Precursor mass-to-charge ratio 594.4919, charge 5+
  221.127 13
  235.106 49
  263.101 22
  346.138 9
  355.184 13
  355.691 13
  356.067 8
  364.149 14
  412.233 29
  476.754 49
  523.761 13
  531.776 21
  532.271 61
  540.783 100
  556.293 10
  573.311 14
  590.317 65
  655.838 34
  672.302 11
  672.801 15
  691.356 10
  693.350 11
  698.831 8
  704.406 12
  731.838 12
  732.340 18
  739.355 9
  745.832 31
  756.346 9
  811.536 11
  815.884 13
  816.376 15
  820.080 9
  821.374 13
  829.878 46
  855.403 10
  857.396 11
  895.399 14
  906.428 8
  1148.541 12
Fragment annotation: 355.691 [y6^2] | 412.233 [y7^2 +L] | 476.754 [y8^2 +E] | 540.783 [y9^2 +Q] | 590.317 [y10^2 +V] | 655.838 [y11^2 +M] | 691.356 [y12^2 +A] | 739.355 [y19^3] | 820.080 [y21^3 +NK] | 263.101 [b2 +DF] | 364.149 [b3 +T] | 672.302 [b11^2] | 745.832 [b12^2 +F] | 829.878 [b14^2 +PA] | 895.399 [b15^2 +M] | 556.293 [y5-NH3] | 693.350 [y6-NH3] | 531.776 [y9-H2O^2] | 532.271 [y9-NH3^2] | 346.138 [b3-H2O] | 235.106 [a2] | 672.801 [b11^2 M+1]
First choice: DFTFNKDGFRDFPAMVQELHQGGRR, probability 0.99
Molecular formula: C131H194N40O38S | From protein: Lysosomal alpha-glucosidase (GAA, P10253) | Protein positions: 413-437 | Neutral mass: 2967.423 Da | Stretches of unproven order: D1-F2, N5-K6, D7-D11, H20-R25

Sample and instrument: This one is from Homo sapiens. The sample: material: urine; method: MStern blot, Q Exactive, 75 min gradient, DDA. The proteins had been digested by trypsin. Acquired with HCD fragmentation.